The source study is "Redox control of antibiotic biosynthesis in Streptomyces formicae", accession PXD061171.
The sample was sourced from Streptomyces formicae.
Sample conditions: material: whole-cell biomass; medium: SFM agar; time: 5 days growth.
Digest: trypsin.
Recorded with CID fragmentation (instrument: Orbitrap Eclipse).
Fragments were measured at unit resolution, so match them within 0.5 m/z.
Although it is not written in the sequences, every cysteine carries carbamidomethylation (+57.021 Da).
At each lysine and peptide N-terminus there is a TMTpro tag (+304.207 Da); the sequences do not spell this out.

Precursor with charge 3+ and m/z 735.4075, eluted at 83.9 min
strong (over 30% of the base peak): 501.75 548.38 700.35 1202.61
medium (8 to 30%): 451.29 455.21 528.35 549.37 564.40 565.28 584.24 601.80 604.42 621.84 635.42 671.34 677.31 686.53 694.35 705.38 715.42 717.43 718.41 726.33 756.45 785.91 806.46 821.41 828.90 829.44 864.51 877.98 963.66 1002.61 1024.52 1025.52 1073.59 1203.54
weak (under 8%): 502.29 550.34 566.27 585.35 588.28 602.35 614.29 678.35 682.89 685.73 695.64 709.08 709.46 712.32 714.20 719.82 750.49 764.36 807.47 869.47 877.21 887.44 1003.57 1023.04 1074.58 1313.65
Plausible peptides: {"GELPWSVEPVEEPK": "99%"}
Modified residues: only the fixed ones
Share of listed intensity explained: 52%
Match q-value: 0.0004
Organism: Streptomyces formicae
Measured neutral mass: 2203.201 Da
Order taken from the database: G1-L3, P4-V7, P9-V10
Identified fragments:
451.29: y(1)
501.75: y(6)(2+)
528.35: b(7)-H2O(2+)
548.38: y(2)
549.37: y(2) 13C
601.80: b(8)(2+)
604.42: b(3)
677.31: y(3)
678.35: y(3) 13C
700.35: b(10)(2+)
764.36: b(11)(2+)
806.46: y(4)
807.47: y(4) 13C
828.90: b(12)(2+)
869.47: b(5)-H2O
1002.61: y(6)
1003.57: y(6) 13C
1073.59: b(7)
1074.58: b(7) 13C
1202.61: b(8)
1203.54: b(8) 13C